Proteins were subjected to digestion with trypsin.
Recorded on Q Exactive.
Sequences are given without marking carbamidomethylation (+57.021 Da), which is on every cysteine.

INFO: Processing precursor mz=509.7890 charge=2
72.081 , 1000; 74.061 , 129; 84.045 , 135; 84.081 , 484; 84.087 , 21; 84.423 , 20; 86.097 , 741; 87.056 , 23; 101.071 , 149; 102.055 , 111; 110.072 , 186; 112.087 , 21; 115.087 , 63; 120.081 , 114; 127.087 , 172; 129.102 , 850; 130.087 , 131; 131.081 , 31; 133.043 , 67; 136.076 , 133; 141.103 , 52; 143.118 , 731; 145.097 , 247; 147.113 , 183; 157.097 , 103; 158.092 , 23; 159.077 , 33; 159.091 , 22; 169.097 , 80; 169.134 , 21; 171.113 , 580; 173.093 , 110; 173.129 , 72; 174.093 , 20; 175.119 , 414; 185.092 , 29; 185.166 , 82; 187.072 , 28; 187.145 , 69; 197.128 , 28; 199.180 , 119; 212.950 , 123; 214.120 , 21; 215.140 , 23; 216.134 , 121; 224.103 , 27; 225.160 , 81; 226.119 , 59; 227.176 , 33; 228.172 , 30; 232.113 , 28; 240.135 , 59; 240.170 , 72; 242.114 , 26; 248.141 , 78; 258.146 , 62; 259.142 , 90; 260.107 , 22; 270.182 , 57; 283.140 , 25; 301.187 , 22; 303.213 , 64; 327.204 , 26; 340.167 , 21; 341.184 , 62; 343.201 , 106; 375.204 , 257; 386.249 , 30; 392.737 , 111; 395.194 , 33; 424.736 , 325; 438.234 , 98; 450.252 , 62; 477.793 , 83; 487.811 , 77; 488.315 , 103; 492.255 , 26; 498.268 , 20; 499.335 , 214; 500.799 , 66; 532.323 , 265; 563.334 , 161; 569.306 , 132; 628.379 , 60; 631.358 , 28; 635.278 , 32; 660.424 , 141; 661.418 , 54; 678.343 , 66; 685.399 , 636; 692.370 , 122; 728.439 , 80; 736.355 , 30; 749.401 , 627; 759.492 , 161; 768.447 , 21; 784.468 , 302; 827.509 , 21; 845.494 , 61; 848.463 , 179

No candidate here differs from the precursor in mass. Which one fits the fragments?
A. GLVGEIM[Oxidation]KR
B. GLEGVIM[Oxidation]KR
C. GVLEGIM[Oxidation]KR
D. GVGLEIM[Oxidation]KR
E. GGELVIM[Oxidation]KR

The answer is A, GLVGEIM[Oxidation]KR.

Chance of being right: 0.99
Explained peaks: {"immonium V": 72.081, "immonium E-H2O": 84.045, "immonium K-NH3": 84.081, "immonium L/I": 86.097, "immonium E": 102.055, "immonium R-NH3": 112.087, "int(VG-CO)": 129.102, "a2": 143.118, "int(VG)": 157.097, "y1-NH3": 158.092, "int(GE-CO)": 159.077, "b2": 171.113, "y1": 175.119, "int(GE)": 187.072, "b3": 270.182, "y2": 303.213, "b4": 327.204, "y6-CH4SO++": 343.201, "y6++": 375.204, "y3-CH4SO": 386.249, "y7-CH4SO++": 392.737, "y7++": 424.736, "b5-H2O": 438.234, "y3": 450.252, "p-CH4SO++": 477.793, "y4-CH4SO": 499.335, "y4": 563.334, "y5-CH4SO": 628.379, "y6-CH4SO": 685.399, "y5": 692.370, "y6": 749.401, "y7-CH4SO": 784.468, "y7": 848.463}